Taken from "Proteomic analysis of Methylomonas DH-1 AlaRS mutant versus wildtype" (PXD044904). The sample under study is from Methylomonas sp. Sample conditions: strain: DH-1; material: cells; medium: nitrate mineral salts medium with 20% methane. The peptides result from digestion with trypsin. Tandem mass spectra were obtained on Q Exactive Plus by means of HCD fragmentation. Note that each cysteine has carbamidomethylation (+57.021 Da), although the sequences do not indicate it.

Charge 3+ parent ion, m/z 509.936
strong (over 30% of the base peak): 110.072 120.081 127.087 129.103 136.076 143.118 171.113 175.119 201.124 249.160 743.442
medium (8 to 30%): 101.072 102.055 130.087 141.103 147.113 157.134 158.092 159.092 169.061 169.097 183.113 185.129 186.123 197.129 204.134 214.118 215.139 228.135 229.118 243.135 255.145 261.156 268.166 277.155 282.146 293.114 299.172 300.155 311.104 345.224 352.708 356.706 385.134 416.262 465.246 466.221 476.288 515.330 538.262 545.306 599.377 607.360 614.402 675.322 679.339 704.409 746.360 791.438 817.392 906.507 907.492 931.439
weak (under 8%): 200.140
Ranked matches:
  GLELALNAAHAYER	confident, 99%
Residues the ladder does not order: G1-L2, L4-L6, A11-E13
Peaks accounted for:
175.12 → y1 +R
538.26 → y4 +AYE
675.32 → y5 +H
746.36 → y6 +A
817.39 → y7 +A
931.44 → y8 +N
466.22 → y8++
679.34 → y12++
171.11 → b2 +GL
300.16 → b3 +E
158.09 → y1-NH3
282.15 → b3-H2O
143.12 → a2
299.17 → int. ALN
102.06 → immonium E
110.07 → immonium H
136.08 → immonium Y